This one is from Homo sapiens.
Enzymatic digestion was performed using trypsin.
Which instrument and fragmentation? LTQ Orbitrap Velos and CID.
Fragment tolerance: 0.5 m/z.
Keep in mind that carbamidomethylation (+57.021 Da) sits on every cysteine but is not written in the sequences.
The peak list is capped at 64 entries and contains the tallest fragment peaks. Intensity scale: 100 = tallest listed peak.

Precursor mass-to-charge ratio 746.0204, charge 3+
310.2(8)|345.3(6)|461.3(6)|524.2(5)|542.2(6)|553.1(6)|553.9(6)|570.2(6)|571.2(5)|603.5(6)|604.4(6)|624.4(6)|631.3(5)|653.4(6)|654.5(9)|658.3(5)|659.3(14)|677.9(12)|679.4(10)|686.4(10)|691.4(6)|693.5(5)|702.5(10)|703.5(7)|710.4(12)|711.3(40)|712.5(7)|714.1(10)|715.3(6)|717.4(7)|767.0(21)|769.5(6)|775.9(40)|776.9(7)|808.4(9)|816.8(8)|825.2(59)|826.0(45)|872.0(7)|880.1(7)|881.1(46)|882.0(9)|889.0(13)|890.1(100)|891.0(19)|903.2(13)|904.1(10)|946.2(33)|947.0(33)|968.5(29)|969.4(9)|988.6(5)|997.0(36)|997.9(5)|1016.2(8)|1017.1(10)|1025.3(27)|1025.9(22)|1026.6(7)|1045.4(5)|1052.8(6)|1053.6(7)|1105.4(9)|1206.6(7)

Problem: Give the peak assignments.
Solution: 461.3 [y3 +YLR(+10.01)], 679.4 [y5 +FA], 808.4 [y6 +E], 968.5 [y7 +C], 1105.4 [y8 +H], 1206.6 [y9 +T], 654.5 [y10^2 +T], 711.3 [y11^2 +N], 775.9 [y12^2 +E], 825.2 [y13^2 +V], 890.1 [y14^2 +E], 946.2 [y15^2 +I], 997.0 [y16^2 +T], 1025.3 [y17^2 +G], 345.3 [b3 +WGT], 686.4 [b6 +IEV], 1026.6 [b17^2], 702.5 [y11-H2O^2], 767.0 [y12-H2O^2], 881.1 [y14-H2O^2], 969.4 [y7 13C]

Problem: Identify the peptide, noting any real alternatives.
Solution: {"WGTIEVENTTHCEFAYLR(+10.01)": "near certain"}

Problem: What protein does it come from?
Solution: Septin-9 (SEPTIN9, Q9UHD8), residues 520 to 537.

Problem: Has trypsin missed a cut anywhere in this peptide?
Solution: None were missed.

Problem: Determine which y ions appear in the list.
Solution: y3, y5, y6, y7, y8, y9, y10, y11, y12, y13, y14, y15, y16 and y17.